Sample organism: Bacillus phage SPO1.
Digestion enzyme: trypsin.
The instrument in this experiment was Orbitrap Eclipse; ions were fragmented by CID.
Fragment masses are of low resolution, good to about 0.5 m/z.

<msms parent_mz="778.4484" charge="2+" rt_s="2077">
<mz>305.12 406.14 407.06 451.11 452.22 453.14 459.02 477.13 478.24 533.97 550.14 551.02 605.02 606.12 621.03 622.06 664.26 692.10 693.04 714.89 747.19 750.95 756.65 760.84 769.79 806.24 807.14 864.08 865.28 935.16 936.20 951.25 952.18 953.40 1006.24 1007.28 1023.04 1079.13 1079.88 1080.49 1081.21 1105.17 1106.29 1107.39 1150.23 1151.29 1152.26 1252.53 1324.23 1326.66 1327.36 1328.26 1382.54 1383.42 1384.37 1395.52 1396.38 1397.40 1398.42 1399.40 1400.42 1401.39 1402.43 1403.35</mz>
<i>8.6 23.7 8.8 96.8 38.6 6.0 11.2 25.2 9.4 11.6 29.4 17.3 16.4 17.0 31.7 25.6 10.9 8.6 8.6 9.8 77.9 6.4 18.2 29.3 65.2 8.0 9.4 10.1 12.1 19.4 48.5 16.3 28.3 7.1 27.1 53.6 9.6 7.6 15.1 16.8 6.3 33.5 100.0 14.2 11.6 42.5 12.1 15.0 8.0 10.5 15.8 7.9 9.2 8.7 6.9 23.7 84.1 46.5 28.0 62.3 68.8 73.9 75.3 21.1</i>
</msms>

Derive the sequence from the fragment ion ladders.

Taking the precursor at m/z 778.4484 with its charge of 2+, we get a neutral mass of 1554.882 Da.

Reading from the C-terminal end, the y series starts at water plus a proton (19.018):
y1 451.11: +432.09 = K(+304.21)
y2 550.14: +99.03 = V
y3 621.03: +70.89 = A
y5 864.08: +243.05 = a gap, perhaps D + Q, or E + N, or G + W, or R + S
y6 951.25: +87.17 = S
y(n) 1150.23: +198.98 = a gap, perhaps A + Q
End of the y ladder to MH+: 405.66 = T with the terminal +304.21

The b ions, taken from the N-terminus, build up from a proton (1.007):
b1 406.14: +405.13 = T with the terminal +304.21
b2 477.13: +70.99 = A
b3 533.97: +56.84 = G
b4 605.02: +71.05 = A
b5 692.10: +87.08 = S
b6 806.24: +114.14 = N
b7 935.16: +128.92 = E
b8 1006.24: +71.08 = A
b9 1105.17: +98.93 = V
Remainder from the last b ion to MH+ minus water: 432.71 = K(+304.21)

(+304.21)-TAGASNEAVK(+304.21) matches; calculated mass 1554.886 Da.

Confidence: firm
Labelled peaks: {"406.14": "b1", "407.06": "b1 isotope", "451.11": "y1", "452.22": "y1 isotope", "459.02": "b2-H2O", "477.13": "b2", "478.24": "b2 isotope", "533.97": "b3", "550.14": "y2", "605.02": "b4", "621.03": "y3", "692.10": "b5", "806.24": "b6", "864.08": "y5", "935.16": "b7", "951.25": "y6", "1006.24": "b8", "1105.17": "b9", "1150.23": "y9"}